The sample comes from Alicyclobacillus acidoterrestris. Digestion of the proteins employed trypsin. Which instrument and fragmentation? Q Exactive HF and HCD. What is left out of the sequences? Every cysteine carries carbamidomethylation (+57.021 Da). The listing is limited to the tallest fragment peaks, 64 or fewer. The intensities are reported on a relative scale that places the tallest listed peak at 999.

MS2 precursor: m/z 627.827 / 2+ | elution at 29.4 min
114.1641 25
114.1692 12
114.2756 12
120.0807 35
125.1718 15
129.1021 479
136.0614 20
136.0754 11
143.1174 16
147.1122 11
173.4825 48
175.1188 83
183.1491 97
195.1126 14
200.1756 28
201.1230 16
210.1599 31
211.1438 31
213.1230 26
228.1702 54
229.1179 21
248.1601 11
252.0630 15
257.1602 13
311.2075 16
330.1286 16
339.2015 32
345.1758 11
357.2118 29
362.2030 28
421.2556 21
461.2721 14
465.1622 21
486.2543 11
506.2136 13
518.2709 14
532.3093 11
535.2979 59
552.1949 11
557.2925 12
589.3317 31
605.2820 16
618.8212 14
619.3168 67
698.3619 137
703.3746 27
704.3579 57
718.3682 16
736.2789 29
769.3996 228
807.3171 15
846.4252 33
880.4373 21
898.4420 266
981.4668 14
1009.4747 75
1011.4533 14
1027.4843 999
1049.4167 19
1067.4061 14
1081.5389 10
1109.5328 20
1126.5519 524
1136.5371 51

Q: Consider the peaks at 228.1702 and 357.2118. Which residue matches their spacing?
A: Subtraction gives 129.0416, which matches the residue mass of glutamate (E) (129.0426).

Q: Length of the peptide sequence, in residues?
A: It has 10 residues.

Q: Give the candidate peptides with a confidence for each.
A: KVEEAYNFVR
Match confidence: very strong, 99%

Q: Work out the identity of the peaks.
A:
175.1188 → y1
421.2556 → y3
535.2979 → y4
698.3619 → y5
769.3996 → y6
898.4420 → y7
1027.4843 → y8
1126.5519 → y9
228.1702 → b2
357.2118 → b3
486.2543 → b4
557.2925 → b5
981.4668 → b8
257.1602 → y2-NH3
518.2709 → y4-NH3
880.4373 → y7-H2O
1009.4747 → y8-H2O
1109.5328 → y9-NH3
210.1599 → b2-H2O
211.1438 → b2-NH3
339.2015 → b3-H2O
200.1756 → a2
618.8212 → precursor-H2O 2+
619.3168 → precursor-NH3 2+
201.1230 → int. VE-CO
229.1179 → int. VE
330.1286 → int. EEA
120.0807 → immonium F
136.0754 → immonium Y

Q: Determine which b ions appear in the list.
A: b2, b3, b4, b5 and b8.

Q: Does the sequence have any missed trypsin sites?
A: The peptide has 1, after K1.

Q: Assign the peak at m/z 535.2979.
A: The peak at m/z 535.2979 comes from y4, that is, the last 4 residues (NFVR), charge 1+.

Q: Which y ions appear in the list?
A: y1, y3, y4, y5, y6, y7, y8 and y9.